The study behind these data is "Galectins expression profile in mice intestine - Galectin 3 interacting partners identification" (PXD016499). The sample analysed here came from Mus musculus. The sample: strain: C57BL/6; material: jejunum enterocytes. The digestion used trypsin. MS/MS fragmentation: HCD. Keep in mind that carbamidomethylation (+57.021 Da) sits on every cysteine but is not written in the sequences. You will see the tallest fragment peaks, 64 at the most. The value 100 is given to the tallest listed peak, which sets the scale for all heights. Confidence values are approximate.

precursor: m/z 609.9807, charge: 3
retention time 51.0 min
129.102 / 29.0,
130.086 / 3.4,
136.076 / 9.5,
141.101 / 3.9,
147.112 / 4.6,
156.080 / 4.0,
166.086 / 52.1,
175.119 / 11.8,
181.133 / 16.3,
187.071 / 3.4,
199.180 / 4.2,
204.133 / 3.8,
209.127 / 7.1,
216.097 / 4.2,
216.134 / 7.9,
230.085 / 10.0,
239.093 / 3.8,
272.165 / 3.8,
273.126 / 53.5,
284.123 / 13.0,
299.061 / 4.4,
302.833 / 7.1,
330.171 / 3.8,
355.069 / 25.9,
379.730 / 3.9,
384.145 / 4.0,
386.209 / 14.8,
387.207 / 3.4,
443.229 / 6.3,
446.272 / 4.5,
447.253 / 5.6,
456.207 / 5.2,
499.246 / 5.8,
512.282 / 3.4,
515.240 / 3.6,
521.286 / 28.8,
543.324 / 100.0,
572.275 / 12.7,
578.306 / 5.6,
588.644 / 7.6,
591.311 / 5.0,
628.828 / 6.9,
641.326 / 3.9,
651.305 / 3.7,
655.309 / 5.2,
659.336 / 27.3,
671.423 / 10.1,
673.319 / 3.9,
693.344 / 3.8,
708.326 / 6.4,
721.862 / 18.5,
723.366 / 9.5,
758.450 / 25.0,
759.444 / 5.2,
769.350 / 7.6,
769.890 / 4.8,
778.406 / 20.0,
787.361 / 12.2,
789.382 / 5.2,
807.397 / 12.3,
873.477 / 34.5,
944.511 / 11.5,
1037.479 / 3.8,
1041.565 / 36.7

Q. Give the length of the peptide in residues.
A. It contains 17 residues.

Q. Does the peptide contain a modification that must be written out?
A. Yes, list an acetaldehyde adduct on the N-terminus and oxidation on M2.

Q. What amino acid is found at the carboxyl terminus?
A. Arginine (R).

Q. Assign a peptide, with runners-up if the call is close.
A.
1) (+26.02)-VM(+15.99)LGETNPADSKPGTIR (90%)

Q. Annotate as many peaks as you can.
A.
mz,ion
175.12,y1
446.27,y4
543.32,y5
272.17,y5++
671.42,y6
758.45,y7
379.73,y7++
873.48,y8
944.51,y9
1041.57,y10
521.29,y10++
578.31,y11++
628.83,y12++
693.34,y13++
721.86,y14++
778.41,y15++
273.13,b2
386.21,b3
443.23,b4
572.28,b5
673.32,b6
787.36,b7
512.28,y10-H2O++
769.89,y15-NH3++
209.13,b2-CH4SO
655.31,b6-H2O
723.37,b7-CH4SO
769.35,b7-H2O
588.64,parent-CH4SO+++
187.07,int(GE)
216.10,int(TN)
216.13,int(SK)
284.12,int(PAD)
499.25,int(PADSK)